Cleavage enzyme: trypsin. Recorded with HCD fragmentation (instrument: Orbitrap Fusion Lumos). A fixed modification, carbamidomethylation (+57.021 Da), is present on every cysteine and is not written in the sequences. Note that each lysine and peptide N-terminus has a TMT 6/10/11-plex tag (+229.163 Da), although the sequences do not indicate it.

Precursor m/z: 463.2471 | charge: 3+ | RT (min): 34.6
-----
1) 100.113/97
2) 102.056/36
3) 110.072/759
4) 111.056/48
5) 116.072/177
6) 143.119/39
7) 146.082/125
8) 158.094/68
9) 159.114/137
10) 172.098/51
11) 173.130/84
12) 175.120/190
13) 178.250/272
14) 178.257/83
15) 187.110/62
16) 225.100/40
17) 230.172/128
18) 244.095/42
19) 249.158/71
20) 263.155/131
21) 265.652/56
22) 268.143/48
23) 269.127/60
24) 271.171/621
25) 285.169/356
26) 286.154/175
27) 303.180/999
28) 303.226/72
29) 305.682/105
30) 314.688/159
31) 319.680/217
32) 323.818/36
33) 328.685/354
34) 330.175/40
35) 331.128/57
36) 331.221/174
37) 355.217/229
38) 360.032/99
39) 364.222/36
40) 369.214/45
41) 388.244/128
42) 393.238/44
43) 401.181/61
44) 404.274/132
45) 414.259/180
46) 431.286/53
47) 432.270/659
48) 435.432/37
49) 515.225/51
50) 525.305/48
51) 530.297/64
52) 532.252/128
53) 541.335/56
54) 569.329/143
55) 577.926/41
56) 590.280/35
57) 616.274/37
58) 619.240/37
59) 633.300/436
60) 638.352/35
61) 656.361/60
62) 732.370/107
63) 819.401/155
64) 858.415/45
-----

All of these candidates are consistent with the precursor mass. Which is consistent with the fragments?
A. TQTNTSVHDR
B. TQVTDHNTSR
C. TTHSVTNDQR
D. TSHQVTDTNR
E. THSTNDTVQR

Pick C, TTHSVTNDQR. Matched ions (b and y): 2 for A, 2 for B, 12 for C, 2 for D and 6 for E.

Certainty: very high, 99%
Assignments: y1 = 175.120, y2 = 303.180, y4 = 532.252, y5 = 633.300, y6 = 732.370, y7 = 819.401, b1 = 331.221, b2 = 432.270, b3 = 569.329, b3^2+ = 285.169, b4 = 656.361, b4^2+ = 328.685, y1-17 = 158.094, y2-17 = 286.154, y3-17 = 401.181, y4-17 = 515.225, y5-17 = 616.274, b2-18 = 414.259, b4-18 = 638.352, b4-18^2+ = 319.680, b5-18^2+ = 369.214, a1 = 303.226, a2 = 404.274, a3 = 541.335, internal SV-28 = 159.114, internal SV = 187.110, internal HS = 225.100, internal DQ = 244.095, internal TND = 331.128, imm. H = 110.072, tag ion = 230.172